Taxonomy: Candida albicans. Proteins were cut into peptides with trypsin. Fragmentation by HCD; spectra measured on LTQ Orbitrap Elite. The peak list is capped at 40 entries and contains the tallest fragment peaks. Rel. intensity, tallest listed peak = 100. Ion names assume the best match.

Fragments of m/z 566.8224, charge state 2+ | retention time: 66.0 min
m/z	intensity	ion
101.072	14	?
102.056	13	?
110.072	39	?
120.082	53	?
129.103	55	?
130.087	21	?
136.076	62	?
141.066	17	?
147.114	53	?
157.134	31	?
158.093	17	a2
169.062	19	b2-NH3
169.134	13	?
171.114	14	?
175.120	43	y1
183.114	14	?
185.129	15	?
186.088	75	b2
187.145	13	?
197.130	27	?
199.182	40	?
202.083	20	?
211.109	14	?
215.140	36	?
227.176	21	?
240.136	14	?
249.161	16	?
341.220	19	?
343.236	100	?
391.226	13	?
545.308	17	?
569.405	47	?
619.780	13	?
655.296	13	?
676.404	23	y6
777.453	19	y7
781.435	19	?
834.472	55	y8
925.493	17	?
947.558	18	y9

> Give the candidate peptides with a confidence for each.
- ANLGTSTLLSR, 0.99

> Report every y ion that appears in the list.
y1, y6, y7, y8 and y9.

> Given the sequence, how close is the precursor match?
Referenced to the computed m/z of 566.8197, the error is +4.8 ppm.

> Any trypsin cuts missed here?
Missed cleavages: none.